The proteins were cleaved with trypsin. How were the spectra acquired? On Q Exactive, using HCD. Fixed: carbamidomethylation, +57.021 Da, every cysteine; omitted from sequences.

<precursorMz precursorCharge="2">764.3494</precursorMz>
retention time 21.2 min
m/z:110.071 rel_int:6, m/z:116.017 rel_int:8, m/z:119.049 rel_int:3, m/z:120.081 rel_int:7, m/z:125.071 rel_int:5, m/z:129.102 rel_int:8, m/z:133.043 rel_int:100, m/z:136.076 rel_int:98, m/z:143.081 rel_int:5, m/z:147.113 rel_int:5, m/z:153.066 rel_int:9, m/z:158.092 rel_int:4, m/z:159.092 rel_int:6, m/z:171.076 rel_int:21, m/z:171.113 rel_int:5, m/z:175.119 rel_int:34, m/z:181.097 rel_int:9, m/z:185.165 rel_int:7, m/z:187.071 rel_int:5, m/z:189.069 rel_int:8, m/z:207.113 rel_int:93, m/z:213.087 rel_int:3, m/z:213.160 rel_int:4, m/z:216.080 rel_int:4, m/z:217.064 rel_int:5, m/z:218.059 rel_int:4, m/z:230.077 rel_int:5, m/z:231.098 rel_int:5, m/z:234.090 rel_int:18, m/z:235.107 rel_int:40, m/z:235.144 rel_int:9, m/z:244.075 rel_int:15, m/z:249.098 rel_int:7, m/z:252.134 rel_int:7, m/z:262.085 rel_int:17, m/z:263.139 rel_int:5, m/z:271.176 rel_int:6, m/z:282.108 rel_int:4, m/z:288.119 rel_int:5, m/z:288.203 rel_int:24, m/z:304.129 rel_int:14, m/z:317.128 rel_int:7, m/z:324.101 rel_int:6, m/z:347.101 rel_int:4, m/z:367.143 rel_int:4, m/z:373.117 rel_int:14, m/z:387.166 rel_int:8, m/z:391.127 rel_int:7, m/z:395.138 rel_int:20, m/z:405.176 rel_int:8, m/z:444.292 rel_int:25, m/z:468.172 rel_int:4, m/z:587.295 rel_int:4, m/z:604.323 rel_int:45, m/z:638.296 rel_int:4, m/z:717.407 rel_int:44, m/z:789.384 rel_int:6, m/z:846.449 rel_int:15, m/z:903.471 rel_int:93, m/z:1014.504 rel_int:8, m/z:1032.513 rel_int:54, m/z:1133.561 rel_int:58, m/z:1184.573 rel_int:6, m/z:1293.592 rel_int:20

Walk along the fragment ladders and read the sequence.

Neutral precursor mass: 1526.684 Da, from m/z 764.3494 at charge 2+.

For the y series, read from the C-terminus and start from water plus a proton (19.018):
y1 175.119: +156.101 = R
y2 288.203: +113.084 = L/I
y? 444.292: +156.089 = perhaps R, or G + V (order unknown)
y? 604.323: +160.031 = C(+57.02)
y? 717.407: +113.084 = L/I
y? 846.449: +129.042 = E
y? 903.471: +57.022 = G
y? 1032.513: +129.042 = E
y? 1133.561: +101.048 = T
y? 1293.592: +160.031 = C(+57.02)
What remains between the final y ion and the whole peptide (MH+)? 234.10 = perhaps A + Y, or F + S, or H + P (order unknown)

From a start of one proton (1.007), the b ions read from the N-terminal end:
b2 235.107: +234.100 = perhaps A + Y, or F + S, or H + P (order unknown)
b3 395.138: +160.031 = C(+57.02)

From these steps alone: [234.100]CTEGELC[156.089]LR. I and L are not distinguished.

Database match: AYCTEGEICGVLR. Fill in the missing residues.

234.100: AY, 234.100 by calculation
156.089: GV, 156.090 by calculation
The whole peptide comes to 1526.686 Da, against 1526.684 measured.

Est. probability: 99%
Peak labels:
133.043,imm(C(cam))
136.076,imm(Y)
158.092,y1-NH3
175.119,y1
185.165,int VL-CO
187.071,int EG
207.113,a2
213.087,int TE-H2O
213.160,int VL
218.059,int CG
231.098,int TE
234.090,int CT-CO
235.107,b2
244.075,int CT-H2O
262.085,int CT
271.176,y2-NH3
288.119,int TEG
288.203,y2
317.128,int CGV
324.101,int YC
367.143,a3
373.117,int CTE-H2O
391.127,int CTE
395.138,b3
444.292,y4
587.295,y5-NH3
604.323,y5
638.296,y11-H2O^2
717.407,y6
846.449,y7
903.471,y8
1014.504,y9-H2O
1032.513,y9
1133.561,y10
1293.592,y11